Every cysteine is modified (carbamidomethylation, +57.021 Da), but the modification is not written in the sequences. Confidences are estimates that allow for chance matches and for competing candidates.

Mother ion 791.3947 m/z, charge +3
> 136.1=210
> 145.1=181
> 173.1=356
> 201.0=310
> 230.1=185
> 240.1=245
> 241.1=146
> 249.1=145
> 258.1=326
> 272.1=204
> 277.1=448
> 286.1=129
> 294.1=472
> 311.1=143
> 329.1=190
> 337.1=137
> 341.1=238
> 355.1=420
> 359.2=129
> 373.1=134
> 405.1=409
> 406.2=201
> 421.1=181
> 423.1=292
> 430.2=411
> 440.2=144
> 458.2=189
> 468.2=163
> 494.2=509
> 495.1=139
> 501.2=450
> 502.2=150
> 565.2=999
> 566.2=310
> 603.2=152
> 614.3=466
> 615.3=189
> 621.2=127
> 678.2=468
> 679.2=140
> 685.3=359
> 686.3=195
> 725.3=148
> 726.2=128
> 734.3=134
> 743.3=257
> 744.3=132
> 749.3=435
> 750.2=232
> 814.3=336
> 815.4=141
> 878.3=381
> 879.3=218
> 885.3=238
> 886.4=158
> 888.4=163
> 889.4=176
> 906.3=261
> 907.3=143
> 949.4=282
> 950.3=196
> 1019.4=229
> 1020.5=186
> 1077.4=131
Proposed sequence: TAISLQEYLFEQAEAIAAEM[Oxidation]K
How sure: secure
Alternatives: n/a
Modifications: oxidation on M20; Formula: C105H166N24O36S; Mass error: +0.2 ppm; Explained intensity: 61%; Bonds covered: 16 of 20; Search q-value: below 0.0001; Source protein: Transcriptional regulator, CopG family (Tery_0629, Q118K3); Protein positions: 6-26; Organism: Trichodesmium erythraeum; Neutral mass: 2371.162 Da; Residues whose order the peaks leave open: T1-A2, L5-Q6, F10-E11, M20-K21
Matched peaks:
> 136.1=210 immonium Y
> 145.1=181 ?
> 173.1=356 b2+
> 201.0=310 ?
> 230.1=185 ?
> 240.1=245 ?
> 241.1=146 ?
> 249.1=145 ?
> 258.1=326 a3+
> 272.1=204 ?
> 277.1=448 ?
> 286.1=129 b3+
> 294.1=472 y2+
> 311.1=143 ?
> 329.1=190 ?
> 337.1=137 ?
> 341.1=238 ?
> 355.1=420 b4-H2O+
> 359.2=129 ?
> 373.1=134 b4+
> 405.1=409 y3-H2O+
> 406.2=201 ?
> 421.1=181 ?
> 423.1=292 y3+
> 430.2=411 ?
> 440.2=144 ?
> 458.2=189 a5+
> 468.2=163 b5-H2O+
> 494.2=509 y4+
> 495.1=139 y4+ iso1
> 501.2=450 ?
> 502.2=150 ?
> 565.2=999 y5+
> 566.2=310 y5+ iso1
> 603.2=152 ?
> 614.3=466 b6+
> 615.3=189 b6+ iso1
> 621.2=127 ?
> 678.2=468 y6+
> 679.2=140 y6+ iso1
> 685.3=359 ?
> 686.3=195 ?
> 725.3=148 ?
> 726.2=128 ?
> 734.3=134 y13++
> 743.3=257 b7+
> 744.3=132 b7+ iso1
> 749.3=435 y7+
> 750.2=232 y7+ iso1
> 814.3=336 ?
> 815.4=141 ?
> 878.3=381 y8+
> 879.3=218 y8+ iso1
> 885.3=238 ?
> 886.4=158 ?
> 888.4=163 b8-H2O+
> 889.4=176 b8-NH3+
> 906.3=261 b8+
> 907.3=143 b8+ iso1
> 949.4=282 y9+
> 950.3=196 y9+ iso1
> 1019.4=229 b9+
> 1020.5=186 b9+ iso1
> 1077.4=131 y10+

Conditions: The sample comes from Trichodesmium erythraeum IMS101. Conditions of this sample: strain: IMS101. Peptides were produced with trypsin as the protease. The experiment used Orbitrap Fusion as its mass spectrometer. Fragment masses are of low resolution, good to about 0.5 m/z.